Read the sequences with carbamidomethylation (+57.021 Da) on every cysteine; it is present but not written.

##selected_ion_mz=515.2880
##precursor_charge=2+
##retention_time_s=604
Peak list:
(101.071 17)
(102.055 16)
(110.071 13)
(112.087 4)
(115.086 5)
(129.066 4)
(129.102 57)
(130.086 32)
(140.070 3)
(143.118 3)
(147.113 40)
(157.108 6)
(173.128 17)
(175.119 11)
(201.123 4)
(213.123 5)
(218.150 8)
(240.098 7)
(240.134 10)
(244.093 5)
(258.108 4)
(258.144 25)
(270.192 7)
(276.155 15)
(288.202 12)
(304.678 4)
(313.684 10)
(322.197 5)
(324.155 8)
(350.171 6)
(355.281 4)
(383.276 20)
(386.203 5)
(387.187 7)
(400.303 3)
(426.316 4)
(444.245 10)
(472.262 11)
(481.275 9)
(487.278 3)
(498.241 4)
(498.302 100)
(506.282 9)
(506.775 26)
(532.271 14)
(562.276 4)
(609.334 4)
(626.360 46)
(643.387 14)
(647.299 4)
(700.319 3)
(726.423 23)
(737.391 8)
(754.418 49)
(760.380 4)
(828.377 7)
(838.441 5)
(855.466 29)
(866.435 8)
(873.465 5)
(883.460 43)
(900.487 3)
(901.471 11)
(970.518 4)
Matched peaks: b4 at 498.302; y1-H2O at 129.102; b6 at 754.418; b5 at 626.360; b7 at 883.460; y1 at 147.113; y1-NH3 at 130.086; a7 at 855.466; precursor-NH3 2+ at 506.775; y2-H2O at 258.144; a6 at 726.423; b3 at 383.276; immonium Q at 101.071; immonium E at 102.055; y2 at 276.155; y4 at 532.271; b5 2+ at 313.684; precursor-H2O 2+ at 506.282; b4-NH3 at 481.275; b7-NH3 at 866.435; b6-NH3 at 737.391; y5 2+ at 324.155; b2 at 270.192; int. QE-H2O at 240.098; y3-NH3 at 387.187; int. DQ at 244.093; y7 at 873.465; y3-H2O at 386.203; immonium R-NH3 at 112.087; b5-NH3 at 609.334; y5 at 647.299; a3 at 355.281; b5-H2O 2+ at 304.678; int. QE at 258.108; y6 at 760.380
Best hit: RLLDQQEK [very high]
Mods: none
Calculated mass: 1028.5615 Da
Precursor error: -0.0 ppm
Explained intensity: 77%
Bond coverage: 7 of 7
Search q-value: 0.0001
Stretches of unproven order: none

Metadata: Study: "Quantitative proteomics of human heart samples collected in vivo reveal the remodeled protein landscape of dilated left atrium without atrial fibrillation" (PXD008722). Sampled organism(s): Homo sapiens. Experimental condition: material: right atrium biopsy; clinical group: mitral valve regurgitation; fraction: 2. The peptides result from digestion with trypsin. Instrument used: Q Exactive. Fragmentation used: HCD.